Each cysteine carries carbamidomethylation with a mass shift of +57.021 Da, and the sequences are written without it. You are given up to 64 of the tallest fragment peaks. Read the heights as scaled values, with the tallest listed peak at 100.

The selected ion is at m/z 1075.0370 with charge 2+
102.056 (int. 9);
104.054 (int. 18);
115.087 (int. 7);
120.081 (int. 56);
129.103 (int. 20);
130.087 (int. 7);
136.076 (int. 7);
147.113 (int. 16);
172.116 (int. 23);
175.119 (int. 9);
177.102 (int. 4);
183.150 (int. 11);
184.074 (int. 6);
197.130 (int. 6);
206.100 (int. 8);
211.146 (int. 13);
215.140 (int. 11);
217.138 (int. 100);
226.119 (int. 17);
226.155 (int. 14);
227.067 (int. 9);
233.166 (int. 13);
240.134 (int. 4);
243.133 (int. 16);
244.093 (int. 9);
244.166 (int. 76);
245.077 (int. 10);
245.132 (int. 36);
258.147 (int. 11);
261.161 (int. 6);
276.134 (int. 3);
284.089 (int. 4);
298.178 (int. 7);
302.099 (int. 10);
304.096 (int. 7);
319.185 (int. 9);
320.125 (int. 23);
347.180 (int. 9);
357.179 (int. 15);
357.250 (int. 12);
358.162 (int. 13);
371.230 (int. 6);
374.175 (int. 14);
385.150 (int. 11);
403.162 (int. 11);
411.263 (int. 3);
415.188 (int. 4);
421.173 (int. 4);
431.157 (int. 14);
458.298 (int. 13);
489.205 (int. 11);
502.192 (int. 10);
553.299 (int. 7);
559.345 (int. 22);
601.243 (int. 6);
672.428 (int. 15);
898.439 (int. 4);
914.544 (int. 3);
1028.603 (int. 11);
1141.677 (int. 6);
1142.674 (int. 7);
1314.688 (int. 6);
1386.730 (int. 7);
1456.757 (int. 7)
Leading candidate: MLEDGFADELNEILTTLPK (0.99)
Monoisotopic mass: 2148.0660 Da
Share of listed intensity explained: 71%
From protein: ATP-dependent RNA helicase drs1 (drh-11, P0C2N8)
Organism: Neurospora crassa
Peak annotations: a(2) at 217.138; y(2) at 244.166; imm F at 120.081; b(2) at 245.132; internal DGF at 320.125; y(5) at 559.345; y(1)-H2O at 129.103; imm M at 104.054; y(1) at 147.113; internal LE at 243.133; y(6) at 672.428; internal ELN at 357.179; y(2)-H2O at 226.155; b(3) at 374.175; internal LP at 211.146; internal LED at 358.162; y(4) at 458.298; y(3) at 357.250; y(9) at 1028.603; internal LP-CO at 183.150; internal LT at 215.140; b(4) at 489.205; internal EDG at 302.099; internal ED at 245.077; internal ED-H2O at 227.067; imm E at 102.056; internal NE at 244.093; y(1)-NH3 at 130.087; y(10) M+1 at 1142.674; internal LT-H2O at 197.130; y(10) at 1141.677; internal EDG-H2O at 284.089; internal GFA at 276.134

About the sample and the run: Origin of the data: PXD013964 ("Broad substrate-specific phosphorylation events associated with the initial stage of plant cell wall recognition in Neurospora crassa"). Organism of origin: Neurospora crassa. Sample details: strain: FGSC 2489; genotype: wild type; medium: Vogel's salts, pre-grown on 2% sucrose; treatment: cellobiose; dose: 0.5%; time: 2 minute. Protein cleavage by trypsin. These spectra were measured on Q Exactive.